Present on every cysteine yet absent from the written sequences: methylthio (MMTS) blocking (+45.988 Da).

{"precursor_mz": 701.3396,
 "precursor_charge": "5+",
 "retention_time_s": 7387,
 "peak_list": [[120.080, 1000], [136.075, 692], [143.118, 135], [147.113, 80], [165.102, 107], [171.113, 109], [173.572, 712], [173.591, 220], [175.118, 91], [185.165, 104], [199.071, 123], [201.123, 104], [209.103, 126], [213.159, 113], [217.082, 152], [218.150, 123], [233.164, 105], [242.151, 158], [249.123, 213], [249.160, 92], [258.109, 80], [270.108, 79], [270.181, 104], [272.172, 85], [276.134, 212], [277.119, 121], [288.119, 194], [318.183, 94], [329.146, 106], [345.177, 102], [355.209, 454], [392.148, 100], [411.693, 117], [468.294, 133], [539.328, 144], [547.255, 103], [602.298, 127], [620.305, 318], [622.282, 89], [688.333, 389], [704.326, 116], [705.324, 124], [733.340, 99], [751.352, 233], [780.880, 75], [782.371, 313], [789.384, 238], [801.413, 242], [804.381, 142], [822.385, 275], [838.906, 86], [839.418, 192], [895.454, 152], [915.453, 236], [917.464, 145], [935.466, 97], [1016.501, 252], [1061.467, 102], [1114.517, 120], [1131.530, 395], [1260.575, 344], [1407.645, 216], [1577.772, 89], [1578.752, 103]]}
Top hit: FQSSAVMALQEASEAYLVGLFEDTNLCAIHAK - 0.99
Modifications: only the fixed ones
Chemical formula: C154H240N38O49S3
Calculated mass: 3501.6618 Da
Intensity explained: 77%
Backbone bonds with an ion: 20 of 31
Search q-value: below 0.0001
Neutral mass: 3501.662 Da
Order not fixed by the main ion series: F1-Q2, S3-V6, Q10-Y16, G19-L20
Fragment ions: imm F (120.080), imm Y (136.075), int. AV-CO (143.118), y1 (147.113), int. AV (171.113), int. LV-CO (185.165), int. SE-H2O (199.071), y2-NH3 (201.123), int. HA (209.103), int. LV (213.159), int. SE (217.082), y2 (218.150), int. LQ (242.151), int. FE-CO (249.123), int. QE (258.109), int. EAS-H2O (270.108), int. LVG (270.181), b2 (276.134), int. FE (277.119), int. EAS (288.119), int. GLF (318.183), int. QEA (329.146), int. SSAV (345.177), y3 (355.209), int. FED (392.148), y4 (468.294), y5 (539.328), b6-H2O (602.298), b6 (620.305), y11-NH3++ (622.282), y6 (688.333), y12++ (704.326), b7-H2O (733.340), b7 (751.352), y14++ (789.384), y7 (801.413), b8-H2O (804.381), b8 (822.385), y15++ (838.906), y16++ (895.454), y8 (915.453), b9-H2O (917.464), b9 (935.466), y9 (1016.501), y10 (1131.530), y11 (1260.575), y12 (1407.645)

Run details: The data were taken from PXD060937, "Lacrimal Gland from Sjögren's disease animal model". The sample comes from Mus musculus. Conditions of this sample: material: lacrimal gland; strain: NOR/LtJ (NOD-derived); health: Sjögren's disease model (dry eye); time: 38 weeks of age; extract: urea lysate, S-Trap tryptic digest. The digest was prepared with trypsin. Mass spectrometer Orbitrap Fusion ETD, fragmentation HCD.